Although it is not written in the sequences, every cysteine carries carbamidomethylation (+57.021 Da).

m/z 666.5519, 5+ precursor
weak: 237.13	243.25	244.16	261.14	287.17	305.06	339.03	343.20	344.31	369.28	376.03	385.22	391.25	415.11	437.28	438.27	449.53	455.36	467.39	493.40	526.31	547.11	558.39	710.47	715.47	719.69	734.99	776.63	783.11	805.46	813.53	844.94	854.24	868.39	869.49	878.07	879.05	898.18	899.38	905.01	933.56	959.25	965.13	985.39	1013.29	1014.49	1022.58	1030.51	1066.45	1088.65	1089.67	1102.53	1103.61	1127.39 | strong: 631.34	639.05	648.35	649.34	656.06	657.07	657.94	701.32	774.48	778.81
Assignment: SIVHPSYNSNT(+27.99)LNNDIMLIKLKSAASLNSR - 0.15; alternatively SIVHPSYNS(+27.99)NTLNNDIMLIKLKSAASLNSR - 0.10; alternatively SIVHPS(+27.99)YNSNTLNNDIMLIKLKSAASLNSR - 0.05; alternatively none of these - 0.70
The site of the modification is ambiguous.
Neutral mass: 3327.723 Da
What each peak is, taking the likeliest candidate:
* 805.46 = y8+
* 558.39 = y5-H2O+
* 437.28 = b4+
* 493.40 = b9++
* 933.56 = y9+
* 467.39 = y9++
* 376.03 = y3+
* 244.16 = y2-H2O+

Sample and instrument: Source species: Arabidopsis thaliana. enzyme=trypsin. Acquired on LTQ Orbitrap Velos. Fragments were measured at unit resolution, so match them within 0.5 m/z.